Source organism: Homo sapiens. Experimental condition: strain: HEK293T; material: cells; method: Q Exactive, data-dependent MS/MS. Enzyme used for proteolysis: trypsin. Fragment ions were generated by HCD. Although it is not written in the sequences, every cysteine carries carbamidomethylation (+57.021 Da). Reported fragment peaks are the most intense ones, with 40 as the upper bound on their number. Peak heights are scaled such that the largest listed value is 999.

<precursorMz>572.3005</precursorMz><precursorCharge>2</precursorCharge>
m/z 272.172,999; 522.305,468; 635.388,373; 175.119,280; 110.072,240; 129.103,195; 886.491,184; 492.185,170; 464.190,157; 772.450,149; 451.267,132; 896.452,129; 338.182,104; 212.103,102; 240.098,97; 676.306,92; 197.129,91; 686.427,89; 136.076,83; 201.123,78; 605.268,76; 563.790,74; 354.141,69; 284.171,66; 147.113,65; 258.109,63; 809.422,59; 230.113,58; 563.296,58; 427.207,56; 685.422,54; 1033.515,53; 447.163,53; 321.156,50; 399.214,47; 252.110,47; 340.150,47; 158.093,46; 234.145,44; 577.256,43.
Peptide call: QENHLALYR (99%)
Formula: C50H78N16O15; Share of listed intensity explained: 55%; From protein: Transmembrane protein 94 (TMEM94, Q12767); Position in protein: 649-657; Observed mass: 1142.586 Da
Labelled peaks: imm. H 110.07; imm. Y 136.08; y1-NH3+ 158.09; y1+ 175.12; a2+ 230.11; b2-H2O+ 240.10; internal NH 252.11; b2+ 258.11; y2-NH3+ 321.16; y2+ 338.18; b3-H2O+ 354.14; y3+ 451.27; b4-NH3+ 492.19; y4+ 522.31; precursor-H2O++ 563.30; precursor-NH3++ 563.79; b5-NH3+ 605.27; y5+ 635.39; b6-NH3+ 676.31; y6+ 772.45; y7+ 886.49